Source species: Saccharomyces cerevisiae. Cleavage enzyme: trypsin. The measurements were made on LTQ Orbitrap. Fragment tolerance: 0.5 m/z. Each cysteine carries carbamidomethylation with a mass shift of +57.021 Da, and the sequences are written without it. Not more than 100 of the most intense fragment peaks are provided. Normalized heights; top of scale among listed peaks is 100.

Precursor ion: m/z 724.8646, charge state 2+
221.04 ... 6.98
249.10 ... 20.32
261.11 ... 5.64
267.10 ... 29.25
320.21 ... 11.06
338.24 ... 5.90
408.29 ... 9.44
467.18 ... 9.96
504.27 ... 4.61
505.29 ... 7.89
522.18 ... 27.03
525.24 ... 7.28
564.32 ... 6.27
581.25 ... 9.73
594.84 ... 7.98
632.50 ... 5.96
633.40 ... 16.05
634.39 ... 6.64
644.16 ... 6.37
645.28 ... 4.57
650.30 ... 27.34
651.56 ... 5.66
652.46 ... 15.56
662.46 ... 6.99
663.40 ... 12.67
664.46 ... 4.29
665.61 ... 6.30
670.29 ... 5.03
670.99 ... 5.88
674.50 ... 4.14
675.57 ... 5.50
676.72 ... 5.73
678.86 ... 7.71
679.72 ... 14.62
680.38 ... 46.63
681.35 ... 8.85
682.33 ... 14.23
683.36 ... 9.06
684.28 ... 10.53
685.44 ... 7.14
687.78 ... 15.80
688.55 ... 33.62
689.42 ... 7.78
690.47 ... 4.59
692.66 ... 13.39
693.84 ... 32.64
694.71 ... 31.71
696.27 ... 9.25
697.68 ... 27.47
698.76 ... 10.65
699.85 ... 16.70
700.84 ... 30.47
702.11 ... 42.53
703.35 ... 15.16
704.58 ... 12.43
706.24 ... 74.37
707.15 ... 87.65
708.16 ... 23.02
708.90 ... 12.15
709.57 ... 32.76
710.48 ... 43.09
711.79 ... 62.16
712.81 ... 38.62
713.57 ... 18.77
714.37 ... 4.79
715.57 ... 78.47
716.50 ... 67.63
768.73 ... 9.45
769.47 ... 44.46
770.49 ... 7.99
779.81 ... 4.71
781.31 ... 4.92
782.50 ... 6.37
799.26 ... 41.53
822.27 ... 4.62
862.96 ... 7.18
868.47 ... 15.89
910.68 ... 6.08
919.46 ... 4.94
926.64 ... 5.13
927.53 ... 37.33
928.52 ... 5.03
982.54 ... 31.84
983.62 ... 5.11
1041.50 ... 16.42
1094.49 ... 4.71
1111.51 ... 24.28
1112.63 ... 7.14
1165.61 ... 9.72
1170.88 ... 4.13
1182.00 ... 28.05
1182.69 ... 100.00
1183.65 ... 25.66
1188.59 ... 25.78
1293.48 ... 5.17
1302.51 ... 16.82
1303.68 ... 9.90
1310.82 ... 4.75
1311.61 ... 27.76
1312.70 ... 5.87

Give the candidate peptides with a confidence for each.
HEAENVLQNFNK(+6.02)
Chance of being right: 99%
Close rivals: none found

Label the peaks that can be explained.
y6 (769.47), y7 (868.47), y8 (982.54), y9 (1111.51), y10 (1182.69), y11 (1311.61), b3 (338.24), b4 (467.18), b5 (581.25), b6 (680.38), y9-NH3 (1094.49), b3-H2O (320.21), b5-NH3 (564.32), b6-NH3 (663.40), b2-H2O or y2-H2O (249.10), b2 or y2 (267.10), b10-NH3 or y10-NH3 (1165.61), precursor-H2O^2+ (715.57), b6-NH3 M+1 (664.46), b6 M+1 (681.35), y6 M+1 (770.49), y8 M+1 (983.62), y9 M+1 (1112.63), y10 M+1 (1183.65), y11 M+1 (1312.70)

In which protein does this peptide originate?
Protein NRD1 (NRD1, P53617), residues 385 to 396.

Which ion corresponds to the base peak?
Peak at m/z 1182.69, assigned y10: the last 10 residues (AENVLQNFNK), charge 1+.